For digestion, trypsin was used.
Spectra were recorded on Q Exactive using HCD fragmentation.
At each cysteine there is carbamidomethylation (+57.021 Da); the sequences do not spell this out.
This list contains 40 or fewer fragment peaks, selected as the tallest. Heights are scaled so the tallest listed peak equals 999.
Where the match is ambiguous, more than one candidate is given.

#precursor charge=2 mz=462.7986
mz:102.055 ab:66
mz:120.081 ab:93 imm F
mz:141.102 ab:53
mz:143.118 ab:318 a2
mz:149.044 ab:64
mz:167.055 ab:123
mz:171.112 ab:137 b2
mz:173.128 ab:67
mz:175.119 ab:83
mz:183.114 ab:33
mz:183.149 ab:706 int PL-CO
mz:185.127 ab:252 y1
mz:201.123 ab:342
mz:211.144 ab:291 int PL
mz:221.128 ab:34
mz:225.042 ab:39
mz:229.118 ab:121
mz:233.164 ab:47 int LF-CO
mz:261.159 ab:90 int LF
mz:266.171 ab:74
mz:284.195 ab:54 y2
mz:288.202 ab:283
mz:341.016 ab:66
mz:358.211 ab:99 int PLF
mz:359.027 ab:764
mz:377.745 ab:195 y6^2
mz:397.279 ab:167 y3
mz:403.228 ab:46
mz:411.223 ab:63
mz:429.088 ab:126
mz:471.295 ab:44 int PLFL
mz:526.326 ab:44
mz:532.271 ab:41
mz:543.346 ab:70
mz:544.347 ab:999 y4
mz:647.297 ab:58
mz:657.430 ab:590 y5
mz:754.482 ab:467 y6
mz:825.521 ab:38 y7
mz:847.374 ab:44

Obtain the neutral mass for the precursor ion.
Using (m/z − 1.00728) × 2, the mass is 923.583 Da.

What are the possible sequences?
VAPLFLVR[Label:13C(6)15N(4)] (confidence 0.99)

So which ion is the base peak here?
Ion y4 is the peak at m/z 544.347: the last 4 residues (FLVR), charge 1+.

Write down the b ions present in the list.
b2.

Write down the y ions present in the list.
y1, y2, y3, y4, y5, y6 and y7.

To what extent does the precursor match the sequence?
Expected m/z 462.7989; deviation -0.6 ppm.